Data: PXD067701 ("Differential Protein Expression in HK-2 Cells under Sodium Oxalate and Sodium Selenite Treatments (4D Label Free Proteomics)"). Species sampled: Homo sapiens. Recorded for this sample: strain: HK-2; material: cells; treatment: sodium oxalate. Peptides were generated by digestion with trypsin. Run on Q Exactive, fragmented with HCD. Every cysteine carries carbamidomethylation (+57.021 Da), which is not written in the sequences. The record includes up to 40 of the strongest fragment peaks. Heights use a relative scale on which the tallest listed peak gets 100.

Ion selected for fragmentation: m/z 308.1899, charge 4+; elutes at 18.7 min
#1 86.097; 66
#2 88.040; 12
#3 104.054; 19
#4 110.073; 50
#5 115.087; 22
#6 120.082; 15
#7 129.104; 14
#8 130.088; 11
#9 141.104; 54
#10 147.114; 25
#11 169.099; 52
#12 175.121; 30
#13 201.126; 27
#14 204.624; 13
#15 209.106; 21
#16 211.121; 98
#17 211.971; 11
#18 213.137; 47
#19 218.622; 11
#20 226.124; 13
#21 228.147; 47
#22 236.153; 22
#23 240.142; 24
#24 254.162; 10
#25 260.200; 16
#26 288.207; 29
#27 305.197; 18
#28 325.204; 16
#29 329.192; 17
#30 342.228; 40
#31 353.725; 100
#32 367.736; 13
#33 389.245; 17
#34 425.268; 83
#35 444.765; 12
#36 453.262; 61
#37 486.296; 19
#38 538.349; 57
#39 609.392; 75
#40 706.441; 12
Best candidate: ARPQAPALHLR (99%)
Calculated mass: 1228.7153 Da; Mass error: +12.3 ppm; Cleavages seen: 9 of 10; Taxon: Homo sapiens; Neutral mass: 1228.730 Da; Specificity: one end was not made by the enzyme; Order not fixed by the main ion series: A1-R2
Assigned peaks:
| m/z | ion |
|---|---|
| 86.097 | Imm-L/I |
| 110.073 | Imm-H |
| 141.104 | internal AP-CO |
| 169.099 | internal AP |
| 175.121 | y1 |
| 204.624 | y3-NH3^2+ |
| 211.121 | b2-NH3 |
| 213.137 | y3^2+ |
| 218.622 | b4-NH3^2+ |
| 228.147 | b2 |
| 236.153 | y6^3+ |
| 254.162 | internal RP |
| 288.207 | y2 |
| 305.197 | y5^2+ |
| 325.204 | b3 |
| 353.725 | y6^2+ |
| 389.245 | y7^2+ |
| 425.268 | y3 |
| 444.765 | y8-NH3^2+ |
| 453.262 | b4 |
| 538.349 | y4 |
| 609.392 | y5 |
| 706.441 | y6 |